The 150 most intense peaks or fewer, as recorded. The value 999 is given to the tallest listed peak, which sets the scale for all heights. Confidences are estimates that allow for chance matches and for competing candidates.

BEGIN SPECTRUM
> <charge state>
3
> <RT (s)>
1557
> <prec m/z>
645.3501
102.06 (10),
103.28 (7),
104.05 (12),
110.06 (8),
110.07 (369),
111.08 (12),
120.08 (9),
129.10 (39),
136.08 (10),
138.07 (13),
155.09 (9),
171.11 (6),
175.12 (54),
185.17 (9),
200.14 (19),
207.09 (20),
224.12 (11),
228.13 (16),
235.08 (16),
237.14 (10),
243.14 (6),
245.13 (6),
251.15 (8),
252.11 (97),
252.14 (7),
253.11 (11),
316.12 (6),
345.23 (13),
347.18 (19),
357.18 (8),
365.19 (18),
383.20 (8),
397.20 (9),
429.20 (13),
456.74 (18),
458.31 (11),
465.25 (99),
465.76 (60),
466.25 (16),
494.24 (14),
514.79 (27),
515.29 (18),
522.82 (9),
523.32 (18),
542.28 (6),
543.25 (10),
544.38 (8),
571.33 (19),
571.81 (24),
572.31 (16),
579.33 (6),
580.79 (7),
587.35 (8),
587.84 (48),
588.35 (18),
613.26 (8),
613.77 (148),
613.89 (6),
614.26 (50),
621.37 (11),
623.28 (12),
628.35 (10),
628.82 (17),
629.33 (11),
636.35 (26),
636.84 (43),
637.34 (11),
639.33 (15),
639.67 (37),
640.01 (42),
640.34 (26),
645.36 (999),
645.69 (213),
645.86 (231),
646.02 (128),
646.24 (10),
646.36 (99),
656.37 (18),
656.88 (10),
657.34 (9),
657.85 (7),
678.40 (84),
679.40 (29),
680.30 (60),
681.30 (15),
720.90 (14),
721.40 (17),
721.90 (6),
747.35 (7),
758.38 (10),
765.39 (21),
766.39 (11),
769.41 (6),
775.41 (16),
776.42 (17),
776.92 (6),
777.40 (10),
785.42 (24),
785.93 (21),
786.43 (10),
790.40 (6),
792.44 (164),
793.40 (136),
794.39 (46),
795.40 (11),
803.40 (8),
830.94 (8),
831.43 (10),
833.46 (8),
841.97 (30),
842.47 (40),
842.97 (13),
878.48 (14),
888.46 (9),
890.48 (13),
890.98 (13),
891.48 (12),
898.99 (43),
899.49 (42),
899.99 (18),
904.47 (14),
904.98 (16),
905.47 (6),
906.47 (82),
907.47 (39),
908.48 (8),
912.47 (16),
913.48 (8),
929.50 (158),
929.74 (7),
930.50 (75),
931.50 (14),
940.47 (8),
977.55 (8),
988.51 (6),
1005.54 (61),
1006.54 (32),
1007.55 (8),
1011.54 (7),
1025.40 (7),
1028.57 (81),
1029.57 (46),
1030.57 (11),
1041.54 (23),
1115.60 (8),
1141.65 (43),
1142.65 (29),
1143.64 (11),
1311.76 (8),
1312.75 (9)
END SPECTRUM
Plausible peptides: no peptide assigned
Precursor neutral mass: 1933.028 Da

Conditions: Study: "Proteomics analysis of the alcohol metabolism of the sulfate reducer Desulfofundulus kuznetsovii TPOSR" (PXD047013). Species: Desulfofundulus sp. TPOSR. Recorded for this sample: strain: TPOSR (DSM 110707); genome: GCF_011393055.1; material: cells; treatment: lactate (20 mM) as electron donor; time: mid-exponential phase. Proteolytic enzyme: trypsin. Fragmentation: HCD; instrument: Orbitrap Exploris 480.